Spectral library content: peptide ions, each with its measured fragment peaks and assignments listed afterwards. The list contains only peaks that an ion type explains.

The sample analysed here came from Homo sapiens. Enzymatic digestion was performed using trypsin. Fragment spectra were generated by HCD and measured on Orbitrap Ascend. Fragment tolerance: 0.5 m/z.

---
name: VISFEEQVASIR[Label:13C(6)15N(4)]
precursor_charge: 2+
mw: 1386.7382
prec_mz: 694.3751
peakList:
  185.1: 472  # y1+ or a2+
  213.1: 197  # b2+
  298.1: 51  # y2+
  300.1: 48  # b3+
  385.2: 138  # y3+
  438.2: 34  # y4-H2O+
  456.2: 143  # y4+
  555.4: 124  # y5+
  588.3: 34  # y10++
  666.3: 36  # y6-NH3+
  683.5: 225  # y6+
  794.4: 42  # y7-H2O+
  812.5: 335  # y7+
  833.4: 27  # b7+
  923.5: 35  # y8-H2O+
  941.5: 310  # y8+
  1072.5: 76  # b10-H2O+
  1088.5: 166  # y9+
  1157.6: 48  # y10-H2O+
  1175.6: 999  # y10+
  1288.7: 30  # y11+
Certainty: 0.99

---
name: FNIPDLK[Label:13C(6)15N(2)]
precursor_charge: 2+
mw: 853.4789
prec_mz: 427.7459
peakList:
  155.1: 392  # y1+
  234.1: 89  # a2+
  245.1: 228  # b2-NH3+
  250.1: 249  # y2-H2O+
  262.1: 611  # b2+
  268.2: 966  # y2+
  365.2: 227  # y3-H2O+
  383.2: 234  # y3+
  480.3: 999  # y4+
  481.2: 304  # y4+ 13C
  593.4: 281  # y5+
  672.4: 121  # a6+
  690.4: 164  # y6-NH3+
  707.4: 207  # y6+
Certainty: 0.99

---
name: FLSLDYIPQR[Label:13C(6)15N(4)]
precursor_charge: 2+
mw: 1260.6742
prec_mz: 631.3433
peakList:
  136.1: 68  # Imm-Y
  185.1: 148  # y1+
  233.1: 417  # a2+
  261.1: 188  # b2+
  330.2: 98  # b3-H2O+
  348.2: 93  # b3+
  392.2: 157  # y3-H2O+
  410.2: 334  # y3+
  411.3: 36  # y3+ 13C
  461.1: 36  # b4+
  523.3: 129  # y4+
  686.4: 420  # y5+
  687.4: 37  # y5+ 13C
  801.4: 465  # y6+
  802.4: 35  # y6+ 13C
  914.5: 238  # y7+
  1001.6: 999  # y8+
  1002.7: 40  # y8+ 13C
  1077.5: 39  # b9+
  1114.7: 48  # y9+
Certainty: 0.99

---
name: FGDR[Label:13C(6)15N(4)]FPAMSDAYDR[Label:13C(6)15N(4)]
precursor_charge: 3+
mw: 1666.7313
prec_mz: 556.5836
peakList:
  185.1: 392  # y1+
  292.1: 109  # a3+
  463.2: 272  # y3+
  486.2: 159  # b4+
  534.3: 738  # y4+
  605.3: 122  # a5+
  633.4: 262  # b5+
  649.3: 424  # y5+
  718.3: 122  # y6-H2O+
  736.3: 993  # y6+
  737.3: 178  # y6+ 13C
  760.8: 378  # y13++
  801.5: 999  # b7+
  867.4: 333  # y7+
  932.4: 168  # b8+
Certainty: 0.99